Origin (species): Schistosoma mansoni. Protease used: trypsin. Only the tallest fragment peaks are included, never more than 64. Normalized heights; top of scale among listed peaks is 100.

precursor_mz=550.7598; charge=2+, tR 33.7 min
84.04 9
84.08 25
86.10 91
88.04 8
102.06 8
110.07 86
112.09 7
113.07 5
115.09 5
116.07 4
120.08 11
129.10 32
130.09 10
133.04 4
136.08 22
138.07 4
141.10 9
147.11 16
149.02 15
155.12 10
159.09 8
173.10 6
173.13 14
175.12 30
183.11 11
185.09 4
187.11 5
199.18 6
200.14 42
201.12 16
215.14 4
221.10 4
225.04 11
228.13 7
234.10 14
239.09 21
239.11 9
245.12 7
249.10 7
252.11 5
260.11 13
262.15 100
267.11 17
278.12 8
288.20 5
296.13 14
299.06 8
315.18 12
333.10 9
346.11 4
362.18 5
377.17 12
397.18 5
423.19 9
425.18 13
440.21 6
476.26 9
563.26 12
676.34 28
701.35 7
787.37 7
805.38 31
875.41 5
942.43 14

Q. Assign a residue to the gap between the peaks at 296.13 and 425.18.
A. The step is 129.05; glutamate (E) has residue mass 129.04 and matches it.

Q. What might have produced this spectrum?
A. GTHELWDSR
How sure: 99%

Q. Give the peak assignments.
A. 84.04 -> Imm-E-18, 86.10 -> Imm-L/I, 88.04 -> Imm-D, 102.06 -> Imm-E, 110.07 -> Imm-H, 112.09 -> Imm-R-17, 159.09 -> Imm-W, 175.12 -> y1, 221.10 -> int(TH-18), 239.11 -> int(TH), 245.12 -> y2-17, 249.10 -> int(HE-18), 262.15 -> y2, 267.11 -> int(HE), 278.12 -> b3-18, 296.13 -> b3, 397.18 -> a4, 425.18 -> b4, 563.26 -> y4, 676.34 -> y5, 787.37 -> y6-18, 805.38 -> y6, 942.43 -> y7

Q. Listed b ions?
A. b3 and b4.